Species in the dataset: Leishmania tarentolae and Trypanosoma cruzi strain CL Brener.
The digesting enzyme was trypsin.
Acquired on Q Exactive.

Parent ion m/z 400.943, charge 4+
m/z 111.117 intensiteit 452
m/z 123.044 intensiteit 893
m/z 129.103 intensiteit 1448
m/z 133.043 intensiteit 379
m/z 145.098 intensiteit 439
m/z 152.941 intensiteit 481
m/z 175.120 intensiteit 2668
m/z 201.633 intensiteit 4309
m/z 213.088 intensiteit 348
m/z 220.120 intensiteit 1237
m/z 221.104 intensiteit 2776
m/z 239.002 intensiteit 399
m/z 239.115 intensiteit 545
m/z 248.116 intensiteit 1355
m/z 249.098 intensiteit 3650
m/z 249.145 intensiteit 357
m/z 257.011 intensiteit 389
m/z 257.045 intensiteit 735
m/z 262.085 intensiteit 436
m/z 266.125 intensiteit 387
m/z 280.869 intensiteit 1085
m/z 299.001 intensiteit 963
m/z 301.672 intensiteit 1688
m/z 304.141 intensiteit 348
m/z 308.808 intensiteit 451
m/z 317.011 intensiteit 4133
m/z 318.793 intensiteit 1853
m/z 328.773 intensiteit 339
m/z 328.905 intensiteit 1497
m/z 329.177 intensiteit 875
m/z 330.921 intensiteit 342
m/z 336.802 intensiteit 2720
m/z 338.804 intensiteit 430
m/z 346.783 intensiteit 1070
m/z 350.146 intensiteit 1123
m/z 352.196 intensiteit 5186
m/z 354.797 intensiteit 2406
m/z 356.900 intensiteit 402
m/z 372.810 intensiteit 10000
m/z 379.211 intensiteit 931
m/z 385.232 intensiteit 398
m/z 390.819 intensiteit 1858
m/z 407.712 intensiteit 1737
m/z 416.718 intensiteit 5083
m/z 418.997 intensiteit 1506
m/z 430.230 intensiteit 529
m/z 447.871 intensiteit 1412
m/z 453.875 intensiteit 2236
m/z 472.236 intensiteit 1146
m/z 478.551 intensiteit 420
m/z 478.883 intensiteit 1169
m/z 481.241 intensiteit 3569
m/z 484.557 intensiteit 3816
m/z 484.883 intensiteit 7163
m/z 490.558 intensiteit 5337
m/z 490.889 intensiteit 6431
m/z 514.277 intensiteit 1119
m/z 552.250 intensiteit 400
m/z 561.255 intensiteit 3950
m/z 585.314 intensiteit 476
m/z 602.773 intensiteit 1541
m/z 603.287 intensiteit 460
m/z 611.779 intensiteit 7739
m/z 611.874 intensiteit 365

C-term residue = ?
Arginine (R).

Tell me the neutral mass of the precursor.
1599.743 Da = 4 × (m/z − 1.00728).

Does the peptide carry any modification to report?
Yep: carbamidomethylation on C5.

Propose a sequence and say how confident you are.
1. LQHTC[+57.0215]EETAEARR (confidence 99%)

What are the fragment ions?
175.120 = y(1), 201.633 = y(3)^2, 301.672 = y(5)^2, 352.196 = y(6)^2, 416.718 = y(7)^2, 481.241 = y(8)^2, 561.255 = y(9)^2, 611.779 = y(10)^2, 453.875 = y(11)^3, 379.211 = b(3), 385.232 = y(3)-17, 514.277 = y(4)-17, 585.314 = y(5)-17, 407.712 = y(7)-18^2, 472.236 = y(8)-18^2, 552.250 = y(9)-18^2, 602.773 = y(10)-18^2, 133.043 = immonium C(cam)

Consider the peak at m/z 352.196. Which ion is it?
The ion observed at m/z 352.196 is y(6)^2. It represents the last 6 residues (TAEARR), charge 2+.

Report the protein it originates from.
Eukaryotic translation initiation factor 3 subunit a (Tc00.1047053508919.140, Q4DL69, Trypanosoma cruzi), residues 551 to 563 (not unique: other genes encoding it, 1).

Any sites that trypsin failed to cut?
The number of missed sites is 1: after R12.